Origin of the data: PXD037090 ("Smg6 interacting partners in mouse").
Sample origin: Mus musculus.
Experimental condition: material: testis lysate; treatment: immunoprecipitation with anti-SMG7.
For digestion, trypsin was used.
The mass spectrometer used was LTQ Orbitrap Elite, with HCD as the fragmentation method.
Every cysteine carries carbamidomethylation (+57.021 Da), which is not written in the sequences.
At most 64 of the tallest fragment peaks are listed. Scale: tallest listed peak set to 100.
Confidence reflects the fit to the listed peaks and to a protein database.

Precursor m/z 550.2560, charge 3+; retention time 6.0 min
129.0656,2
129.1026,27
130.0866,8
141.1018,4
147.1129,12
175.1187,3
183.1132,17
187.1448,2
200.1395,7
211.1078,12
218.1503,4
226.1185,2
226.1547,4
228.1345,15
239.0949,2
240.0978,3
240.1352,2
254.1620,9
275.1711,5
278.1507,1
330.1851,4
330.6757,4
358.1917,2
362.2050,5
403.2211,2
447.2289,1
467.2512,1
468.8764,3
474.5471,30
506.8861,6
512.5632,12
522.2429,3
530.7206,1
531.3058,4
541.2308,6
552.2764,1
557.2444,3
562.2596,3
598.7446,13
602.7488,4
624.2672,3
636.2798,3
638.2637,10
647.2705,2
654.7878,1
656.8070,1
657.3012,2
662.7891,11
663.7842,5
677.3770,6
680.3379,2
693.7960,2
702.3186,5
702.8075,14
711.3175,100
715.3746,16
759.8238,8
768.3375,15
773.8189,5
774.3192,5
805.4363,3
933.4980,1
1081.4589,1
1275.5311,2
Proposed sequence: INPKDRCENCSGAK
Match confidence: 99%
Modified residues: only the fixed ones | Molecular formula: C64H109N23O24S2 | Monoisotopic mass: 1647.7457 Da | Intensity explained: 68% | Taxon: Mus musculus | Precursor neutral mass: 1647.746 Da | Order taken from the database: R6-E8
Fragment matches: y12++ (711.3175) | y12+++ (474.5471) | y1-H2O (129.1026) | b2 (228.1345) | y13++ (768.3375) | y12-NH3++ (702.8075) | y10++ (598.7446) | b2-NH3 (211.1078) | y13+++ (512.5632) | y1 (147.1129) | y11++ (662.7891) | y1-NH3 (130.0866) | y13-NH3++ (759.8238) | a2 (200.1395) | y9++ (541.2308) | y4 (362.2050) | y3 (275.1711) | y12-H2O++ (702.3186) | y2 (218.1503) | internal PK (226.1547) | y5 (522.2429) | y6 (636.2798) | internal GA (129.0656) | y9 (1081.4589)